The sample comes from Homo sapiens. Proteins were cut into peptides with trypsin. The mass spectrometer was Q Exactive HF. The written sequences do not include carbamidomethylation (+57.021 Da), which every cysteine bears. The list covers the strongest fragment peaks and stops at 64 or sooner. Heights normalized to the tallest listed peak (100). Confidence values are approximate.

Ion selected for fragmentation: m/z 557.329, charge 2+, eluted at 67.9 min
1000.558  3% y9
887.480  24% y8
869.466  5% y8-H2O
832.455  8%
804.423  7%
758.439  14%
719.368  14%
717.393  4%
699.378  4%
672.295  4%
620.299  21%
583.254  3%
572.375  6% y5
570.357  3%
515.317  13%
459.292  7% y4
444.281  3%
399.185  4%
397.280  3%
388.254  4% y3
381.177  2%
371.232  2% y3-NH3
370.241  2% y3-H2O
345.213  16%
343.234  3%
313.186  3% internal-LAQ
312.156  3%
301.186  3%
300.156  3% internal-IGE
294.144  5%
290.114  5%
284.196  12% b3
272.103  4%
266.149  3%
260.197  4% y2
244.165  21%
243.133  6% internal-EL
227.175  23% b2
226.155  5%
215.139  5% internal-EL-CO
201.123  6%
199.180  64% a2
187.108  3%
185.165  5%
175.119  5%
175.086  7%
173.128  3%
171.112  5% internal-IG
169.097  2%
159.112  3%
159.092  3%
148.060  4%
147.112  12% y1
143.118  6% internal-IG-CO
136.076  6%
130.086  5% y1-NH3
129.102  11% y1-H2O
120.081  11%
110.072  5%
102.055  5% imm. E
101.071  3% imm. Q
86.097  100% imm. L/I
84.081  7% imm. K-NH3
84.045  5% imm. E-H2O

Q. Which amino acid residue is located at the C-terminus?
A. That is lysine (K).

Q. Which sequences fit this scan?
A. LIGEELAQLK
P(correct): 99%

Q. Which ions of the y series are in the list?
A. y1, y2, y3, y4, y5, y8 and y9.

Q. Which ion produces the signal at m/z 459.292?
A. What appears at m/z 459.292 is y4, namely the last 4 residues (AQLK), charge 1+.